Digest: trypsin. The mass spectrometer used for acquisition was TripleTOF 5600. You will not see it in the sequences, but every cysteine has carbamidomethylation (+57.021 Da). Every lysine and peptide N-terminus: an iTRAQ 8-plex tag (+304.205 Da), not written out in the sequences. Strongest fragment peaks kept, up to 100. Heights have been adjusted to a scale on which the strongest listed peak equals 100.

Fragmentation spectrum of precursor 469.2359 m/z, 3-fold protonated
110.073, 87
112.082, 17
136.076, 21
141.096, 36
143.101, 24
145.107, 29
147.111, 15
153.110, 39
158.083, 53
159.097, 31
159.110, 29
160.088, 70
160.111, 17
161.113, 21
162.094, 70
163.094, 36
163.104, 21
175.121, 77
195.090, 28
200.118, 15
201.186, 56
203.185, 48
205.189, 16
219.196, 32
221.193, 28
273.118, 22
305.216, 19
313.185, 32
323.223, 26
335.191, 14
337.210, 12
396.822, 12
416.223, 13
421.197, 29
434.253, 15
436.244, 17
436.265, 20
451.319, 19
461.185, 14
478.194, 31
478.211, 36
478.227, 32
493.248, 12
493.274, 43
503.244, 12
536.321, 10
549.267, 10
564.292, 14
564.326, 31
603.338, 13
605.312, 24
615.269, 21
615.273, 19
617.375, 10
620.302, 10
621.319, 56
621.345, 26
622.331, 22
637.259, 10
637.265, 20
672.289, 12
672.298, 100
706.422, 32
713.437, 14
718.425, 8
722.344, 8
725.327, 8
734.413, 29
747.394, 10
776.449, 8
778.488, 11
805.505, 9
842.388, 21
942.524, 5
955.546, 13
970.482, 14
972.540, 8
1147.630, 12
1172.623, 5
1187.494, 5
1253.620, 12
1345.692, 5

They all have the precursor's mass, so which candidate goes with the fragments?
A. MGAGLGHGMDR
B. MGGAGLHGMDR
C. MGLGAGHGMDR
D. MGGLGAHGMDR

Select A (MGAGLGHGMDR). Matching b and y ions: 8 for A, 5 for B, 6 for C and 4 for D.

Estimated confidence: 99%
Ions assigned:
175.12	y1
478.21	y4
615.27	y5
672.29	y6
842.39	y8
493.27	b2
621.35	b4
734.41	b5
273.12	y2-NH3
461.19	y4-NH3
536.32	a3
706.42	a5
110.07	imm(H)